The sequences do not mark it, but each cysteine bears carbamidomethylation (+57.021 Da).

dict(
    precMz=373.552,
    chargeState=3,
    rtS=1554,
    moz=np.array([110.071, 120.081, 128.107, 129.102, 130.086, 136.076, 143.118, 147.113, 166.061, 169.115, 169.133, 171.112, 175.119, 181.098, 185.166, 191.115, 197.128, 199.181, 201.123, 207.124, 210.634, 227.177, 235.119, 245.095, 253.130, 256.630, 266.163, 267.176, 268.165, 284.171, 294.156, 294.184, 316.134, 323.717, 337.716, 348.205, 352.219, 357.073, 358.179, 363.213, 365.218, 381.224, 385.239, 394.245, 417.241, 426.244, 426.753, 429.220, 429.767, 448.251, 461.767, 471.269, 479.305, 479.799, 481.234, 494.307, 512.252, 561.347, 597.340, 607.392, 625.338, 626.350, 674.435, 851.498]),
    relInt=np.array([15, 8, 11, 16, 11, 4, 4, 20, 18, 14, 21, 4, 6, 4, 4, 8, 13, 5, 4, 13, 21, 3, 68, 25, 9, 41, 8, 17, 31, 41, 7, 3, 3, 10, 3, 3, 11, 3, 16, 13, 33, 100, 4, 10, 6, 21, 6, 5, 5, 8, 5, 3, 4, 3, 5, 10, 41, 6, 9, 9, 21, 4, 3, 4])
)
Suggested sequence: PVAPM[Oxidation]LIPHK
Certainty: near certain
Modified residues: oxidation on M5
Intensity explained: 71%
Backbone bonds with an ion: 8 of 9
Taxon: Homo sapiens
Neutral mass: 1117.634 Da
Order not fixed by the main ion series: P1-V2
Peaks accounted for:
110.07,imm(H)
129.10,y1-H2O
130.09,y1-NH3
143.12,internal-VA-CO
147.11,y1
169.13,a2
171.11,internal-VA
191.12,y3(2+)
197.13,b2
199.18,internal-LI-CO
207.12,internal-PH-CO
227.18,internal-LI
235.12,internal-PH
245.10,internal-PM[Oxidation]
266.16,y2-H2O
268.17,b3
284.17,y2
316.13,internal-APM[Oxidation]
348.21,internal-IPH
352.22,parent-CH4SO(3+)
358.18,internal-PM[Oxidation]L
363.21,y3-H2O
365.22,b4
381.22,y3
394.25,y7-CH4SO(2+)
426.24,y7(2+)
461.77,y8(2+)
494.31,y4
512.25,b5
597.34,a6
607.39,y5
625.34,b6

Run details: Sample origin: Homo sapiens. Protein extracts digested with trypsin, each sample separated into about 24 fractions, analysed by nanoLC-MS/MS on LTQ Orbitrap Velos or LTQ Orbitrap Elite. The proteins underwent trypsin digestion. Acquired with HCD fragmentation.